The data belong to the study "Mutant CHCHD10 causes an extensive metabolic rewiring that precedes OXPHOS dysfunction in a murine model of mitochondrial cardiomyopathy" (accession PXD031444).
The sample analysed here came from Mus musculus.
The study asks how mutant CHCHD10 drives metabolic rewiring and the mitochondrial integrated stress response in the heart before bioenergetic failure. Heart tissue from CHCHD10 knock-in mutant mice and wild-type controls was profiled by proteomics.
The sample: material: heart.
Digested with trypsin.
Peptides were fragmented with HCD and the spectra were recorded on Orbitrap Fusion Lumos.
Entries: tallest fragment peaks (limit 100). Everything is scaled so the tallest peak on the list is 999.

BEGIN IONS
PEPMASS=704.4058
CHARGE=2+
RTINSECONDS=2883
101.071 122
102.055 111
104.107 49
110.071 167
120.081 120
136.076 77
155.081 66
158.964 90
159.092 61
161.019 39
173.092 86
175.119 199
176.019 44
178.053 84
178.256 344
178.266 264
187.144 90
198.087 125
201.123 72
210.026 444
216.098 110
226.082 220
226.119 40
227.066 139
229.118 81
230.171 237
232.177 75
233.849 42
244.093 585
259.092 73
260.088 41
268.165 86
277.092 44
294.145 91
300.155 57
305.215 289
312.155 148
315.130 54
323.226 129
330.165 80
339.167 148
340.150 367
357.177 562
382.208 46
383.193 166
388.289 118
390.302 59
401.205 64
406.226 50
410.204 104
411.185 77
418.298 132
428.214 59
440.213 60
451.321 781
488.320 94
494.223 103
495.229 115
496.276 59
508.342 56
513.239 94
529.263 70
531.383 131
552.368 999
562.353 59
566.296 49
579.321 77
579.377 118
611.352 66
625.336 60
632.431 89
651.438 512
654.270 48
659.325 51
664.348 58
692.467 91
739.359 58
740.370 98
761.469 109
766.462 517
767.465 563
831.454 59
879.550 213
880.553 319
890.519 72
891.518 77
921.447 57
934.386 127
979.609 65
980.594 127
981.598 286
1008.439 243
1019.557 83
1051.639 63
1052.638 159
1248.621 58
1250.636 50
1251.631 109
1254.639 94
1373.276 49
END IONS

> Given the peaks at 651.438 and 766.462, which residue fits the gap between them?
Gap 115.024: aspartate (D), residue mass 115.027.

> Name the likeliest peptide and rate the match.
QDLATLDVTK[+304.2071]
Confidence: 0.99
Close rivals: none

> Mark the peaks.
451.321 is y1, 552.368 is y2, 651.438 is y3, 766.462 is y4, 879.550 is y5, 980.594 is y6, 1051.639 is y7, 244.093 is b2, 357.177 is b3, 428.214 is b4, 529.263 is b5, 226.082 is b2-H2O, 227.066 is b2-NH3, 339.167 is b3-H2O, 340.150 is b3-NH3, 410.204 is b4-H2O, 411.185 is b4-NH3, 739.359 is b7-H2O, 101.071 is a1, 216.098 is a2, 300.155 is internal DLA, 312.155 is internal TLD-H2O, 330.165 is internal TLD, 401.205 is internal DLAT, 305.215 is whole tag

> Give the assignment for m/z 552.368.
What appears at m/z 552.368 is y2, namely the last 2 residues (TK), charge 1+.